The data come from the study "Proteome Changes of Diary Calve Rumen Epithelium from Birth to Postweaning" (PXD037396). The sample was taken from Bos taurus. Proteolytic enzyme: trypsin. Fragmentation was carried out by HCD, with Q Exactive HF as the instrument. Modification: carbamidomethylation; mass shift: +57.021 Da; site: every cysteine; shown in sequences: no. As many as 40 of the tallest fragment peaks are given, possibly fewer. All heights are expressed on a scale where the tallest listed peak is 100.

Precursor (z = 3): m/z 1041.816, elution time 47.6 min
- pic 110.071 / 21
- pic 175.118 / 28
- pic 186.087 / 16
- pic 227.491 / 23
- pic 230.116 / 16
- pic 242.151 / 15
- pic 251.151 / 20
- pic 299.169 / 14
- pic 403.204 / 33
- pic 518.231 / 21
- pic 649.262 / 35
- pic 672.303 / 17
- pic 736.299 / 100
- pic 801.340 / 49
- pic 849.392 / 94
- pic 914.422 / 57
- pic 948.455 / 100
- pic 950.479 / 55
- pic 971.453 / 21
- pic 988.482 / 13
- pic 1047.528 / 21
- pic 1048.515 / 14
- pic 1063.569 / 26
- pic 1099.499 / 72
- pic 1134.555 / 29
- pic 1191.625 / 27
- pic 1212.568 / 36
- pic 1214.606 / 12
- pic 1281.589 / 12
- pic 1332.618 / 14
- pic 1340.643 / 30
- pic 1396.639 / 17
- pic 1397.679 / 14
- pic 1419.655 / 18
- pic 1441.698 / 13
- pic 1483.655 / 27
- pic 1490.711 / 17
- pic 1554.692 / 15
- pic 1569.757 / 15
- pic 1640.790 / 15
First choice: HLYEEELGQLQTQASDM[+15.9949]SVVLSMDNNR
P(correct): 99%
Elemental formula: C129H207N37O49S2
Theoretical neutral mass: 3122.4285 Da
Matched intensity: 83%
Marked peaks:
y(1): 175.118
y(3): 403.204
y(4): 518.231
y(5): 649.262
y(6): 736.299
y(7): 849.392
y(8): 948.455
y(9): 1047.528
y(10): 1134.555
y(11): 1281.589
y(12): 1396.639
y(13): 1483.655
y(14): 1554.692
b(2): 251.151
b(5): 672.303
b(6): 801.340
b(7): 914.422
b(8): 971.453
b(9): 1099.499
b(10): 1212.568
b(11): 1340.643
b(12): 1441.698
b(13): 1569.757
b(14): 1640.790
y(12)-CH4SO: 1332.618
y(13)-CH4SO: 1419.655
int. GQ: 186.087
int. QT: 230.116
int. QL: 242.151
int. LGQ: 299.169
imm. H: 110.071